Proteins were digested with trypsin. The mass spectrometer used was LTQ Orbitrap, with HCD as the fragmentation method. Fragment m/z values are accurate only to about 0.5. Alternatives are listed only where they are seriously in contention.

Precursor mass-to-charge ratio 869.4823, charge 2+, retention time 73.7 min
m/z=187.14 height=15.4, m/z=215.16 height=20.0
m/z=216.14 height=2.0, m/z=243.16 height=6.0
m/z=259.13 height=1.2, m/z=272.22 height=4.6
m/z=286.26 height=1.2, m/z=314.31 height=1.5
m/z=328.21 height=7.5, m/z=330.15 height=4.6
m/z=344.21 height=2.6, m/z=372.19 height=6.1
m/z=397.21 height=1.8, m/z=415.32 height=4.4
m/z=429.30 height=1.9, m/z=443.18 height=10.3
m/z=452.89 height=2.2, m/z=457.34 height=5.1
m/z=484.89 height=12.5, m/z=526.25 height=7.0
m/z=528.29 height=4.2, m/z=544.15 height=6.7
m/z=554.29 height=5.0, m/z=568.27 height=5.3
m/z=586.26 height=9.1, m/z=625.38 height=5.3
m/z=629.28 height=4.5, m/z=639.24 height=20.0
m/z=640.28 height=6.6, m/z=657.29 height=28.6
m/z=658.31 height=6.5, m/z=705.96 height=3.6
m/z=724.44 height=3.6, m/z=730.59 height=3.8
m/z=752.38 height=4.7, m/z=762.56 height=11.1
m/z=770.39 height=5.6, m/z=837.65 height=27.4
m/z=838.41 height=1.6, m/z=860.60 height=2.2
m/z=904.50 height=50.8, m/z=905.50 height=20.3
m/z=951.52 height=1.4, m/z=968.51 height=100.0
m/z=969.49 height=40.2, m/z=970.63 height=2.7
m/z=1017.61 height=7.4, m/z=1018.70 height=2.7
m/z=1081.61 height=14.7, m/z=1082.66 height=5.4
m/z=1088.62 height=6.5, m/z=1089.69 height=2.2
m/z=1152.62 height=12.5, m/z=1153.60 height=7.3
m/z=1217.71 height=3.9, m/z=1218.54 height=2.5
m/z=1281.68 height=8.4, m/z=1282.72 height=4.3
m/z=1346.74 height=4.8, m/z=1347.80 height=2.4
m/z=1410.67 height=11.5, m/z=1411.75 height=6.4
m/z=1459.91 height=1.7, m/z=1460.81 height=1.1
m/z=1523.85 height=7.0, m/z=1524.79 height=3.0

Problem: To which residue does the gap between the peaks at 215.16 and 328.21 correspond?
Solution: The distance between the peaks is 113.05, which fits the residue mass of leucine or isoleucine (L/I), 113.08.

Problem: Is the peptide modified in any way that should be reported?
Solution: No, none.

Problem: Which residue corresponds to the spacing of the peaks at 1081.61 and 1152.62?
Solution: Subtraction gives 71.01, which matches the residue mass of alanine (A) (71.04).

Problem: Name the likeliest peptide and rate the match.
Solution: TIIEEAIPMVSGPKPR
Posterior probability: 0.99

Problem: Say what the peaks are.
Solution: a2 187.14, b2 215.16, y2 272.22, b3 328.21, a4 429.30, b4 457.34, y9^2 484.89, y5 554.29, b5-18 568.27, b5 586.26, a6 629.28, b6-18 639.24, b6 657.29, b6 M+1 658.31, y13^2 705.96, b7-18 752.38, y14^2 762.56, b7 770.39, p-18^2 860.60, y9-17 951.52, y9 968.51, y9 M+1 969.49, y10 1081.61, y10 M+1 1082.66, y11 1152.62, y11 M+1 1153.60, y12 1281.68, y12 M+1 1282.72, y13 1410.67, y13 M+1 1411.75, y14 1523.85, y14 M+1 1524.79

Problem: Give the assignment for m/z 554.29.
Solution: m/z 554.29 is labelled y5, which refers to the last 5 residues (GPKPR), charge 1+.

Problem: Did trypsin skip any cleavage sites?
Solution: No, none.

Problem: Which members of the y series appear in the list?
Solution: y2, y5, y9, y10, y11, y12, y13 and y14.